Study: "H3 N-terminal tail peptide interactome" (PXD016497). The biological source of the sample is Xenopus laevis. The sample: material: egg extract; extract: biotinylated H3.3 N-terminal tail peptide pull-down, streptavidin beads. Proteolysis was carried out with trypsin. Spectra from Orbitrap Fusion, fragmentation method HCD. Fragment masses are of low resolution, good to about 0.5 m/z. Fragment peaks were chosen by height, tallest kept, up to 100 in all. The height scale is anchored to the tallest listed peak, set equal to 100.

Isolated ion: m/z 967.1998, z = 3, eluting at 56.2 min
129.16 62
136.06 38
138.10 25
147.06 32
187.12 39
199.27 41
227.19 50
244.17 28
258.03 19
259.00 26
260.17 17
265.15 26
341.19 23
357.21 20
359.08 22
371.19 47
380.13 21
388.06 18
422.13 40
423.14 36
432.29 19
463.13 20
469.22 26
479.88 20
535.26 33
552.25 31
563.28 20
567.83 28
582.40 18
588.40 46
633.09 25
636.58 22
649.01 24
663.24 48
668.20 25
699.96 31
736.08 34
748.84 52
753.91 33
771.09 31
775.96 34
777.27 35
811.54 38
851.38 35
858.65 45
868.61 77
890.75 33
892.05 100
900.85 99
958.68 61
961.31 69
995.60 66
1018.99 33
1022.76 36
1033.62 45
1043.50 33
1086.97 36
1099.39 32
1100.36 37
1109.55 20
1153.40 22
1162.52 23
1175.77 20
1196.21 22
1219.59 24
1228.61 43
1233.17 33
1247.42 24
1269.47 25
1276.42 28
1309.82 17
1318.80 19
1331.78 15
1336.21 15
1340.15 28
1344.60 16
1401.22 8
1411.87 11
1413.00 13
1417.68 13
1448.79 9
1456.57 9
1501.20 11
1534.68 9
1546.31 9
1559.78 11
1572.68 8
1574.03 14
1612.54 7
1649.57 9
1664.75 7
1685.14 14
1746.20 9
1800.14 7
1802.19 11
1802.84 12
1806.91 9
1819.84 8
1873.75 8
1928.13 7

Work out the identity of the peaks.
y4++: 244.17
y10: 1175.77
y10++: 588.40
y16++: 900.85
y17++ +D: 958.68
y18++ +K: 1022.76
y19++ +Q: 1086.97
y21+++ +QM: 811.54
b2 +LI: 227.19
b4 +LE: 469.22
b9: 1099.39
b11++ +PQ: 663.24
b19++: 1109.55
y3-NH3: 357.21
a2: 199.27
y23+++ or y16-H2O++: 892.05
precursor-H2O+++: 961.31

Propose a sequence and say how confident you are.
LILEQMQKDPQALSEHLKNPVIAQR (very high, 99%)

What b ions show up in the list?
b2, b4, b9, b11 and b19.

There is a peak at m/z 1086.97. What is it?
Assignment for m/z 1086.97: y19++, i.e. the last 19 residues (QKDPQALSEHLKNPVIAQR), charge 2+.

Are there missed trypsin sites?
Missed cleavages: 2; C-terminal to K8 and K18.

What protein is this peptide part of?
Stress-induced-phosphoprotein 1 (XELAEV_18024227mg, A0A974CXC8), residues 507 to 531; the same sequence is also encoded elsewhere (other genes: 1).